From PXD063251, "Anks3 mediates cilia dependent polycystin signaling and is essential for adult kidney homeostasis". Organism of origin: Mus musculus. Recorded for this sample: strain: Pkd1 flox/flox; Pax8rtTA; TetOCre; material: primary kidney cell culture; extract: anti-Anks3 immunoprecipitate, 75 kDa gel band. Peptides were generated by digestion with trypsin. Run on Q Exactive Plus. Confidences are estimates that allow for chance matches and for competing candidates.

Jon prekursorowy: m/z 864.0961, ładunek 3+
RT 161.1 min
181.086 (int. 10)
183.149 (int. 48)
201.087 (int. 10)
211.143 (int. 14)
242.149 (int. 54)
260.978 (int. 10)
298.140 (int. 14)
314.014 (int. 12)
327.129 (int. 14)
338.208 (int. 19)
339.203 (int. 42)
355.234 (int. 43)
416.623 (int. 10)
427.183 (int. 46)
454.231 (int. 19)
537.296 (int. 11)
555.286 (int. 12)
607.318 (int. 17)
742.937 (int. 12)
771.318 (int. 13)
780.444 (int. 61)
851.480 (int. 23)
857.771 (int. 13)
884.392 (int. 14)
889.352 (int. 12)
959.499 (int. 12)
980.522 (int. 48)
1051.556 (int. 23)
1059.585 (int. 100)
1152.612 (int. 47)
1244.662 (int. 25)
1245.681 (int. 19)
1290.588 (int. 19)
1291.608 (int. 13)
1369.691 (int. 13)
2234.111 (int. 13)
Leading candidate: ESQPEAEIPLQDTTAEAFTMLLR
Est. probability: 0.90
Modifications: none
Explained intensity: 41%
Bonds covered: 7 of 22
Protein's organism: Mus musculus
Order not shown by the fragments: E1-E7, P9-T13, F18-R23
Fragment assignments: y6 at 780.444; y7 at 851.480; y8 at 980.522; y9 at 1051.556; y10 at 1152.612; b7 at 771.318; b8 at 884.392; b3-H2O at 327.129; int. PEA at 298.140; int. PLQ at 339.203; int. PEAE at 427.183; int. PLQD at 454.231